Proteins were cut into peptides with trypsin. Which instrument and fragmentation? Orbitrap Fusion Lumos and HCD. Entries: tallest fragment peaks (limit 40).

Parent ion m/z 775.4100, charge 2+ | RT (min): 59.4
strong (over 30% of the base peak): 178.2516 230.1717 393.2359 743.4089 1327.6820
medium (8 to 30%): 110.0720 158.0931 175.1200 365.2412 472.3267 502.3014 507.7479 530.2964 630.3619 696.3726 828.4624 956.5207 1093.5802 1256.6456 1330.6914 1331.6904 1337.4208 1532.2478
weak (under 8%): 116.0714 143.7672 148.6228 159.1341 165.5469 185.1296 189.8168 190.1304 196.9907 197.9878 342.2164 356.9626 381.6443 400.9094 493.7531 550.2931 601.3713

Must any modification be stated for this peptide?
Yes, a TMT 6/10/11-plex tag on the N-terminus and oxidation on M5.

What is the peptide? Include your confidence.
1. [TMT6plex]-YHQGM[Oxidation]SEIALR | very strong

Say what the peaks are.
743.4089 -> p-CH4SO++ | 230.1717 -> tag ion | 393.2359 -> b1 | 1093.5802 -> y10-CH4SO | 530.2964 -> b2 | 828.4624 -> y8-CH4SO | 956.5207 -> y9-CH4SO | 175.1200 -> y1 | 365.2412 -> a1 | 472.3267 -> y4 | 502.3014 -> a2 | 630.3619 -> a3 | 110.0720 -> imm H | 158.0931 -> y1-NH3 | 342.2164 -> y3-NH3 | 601.3713 -> y5

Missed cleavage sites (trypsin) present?
No missed sites.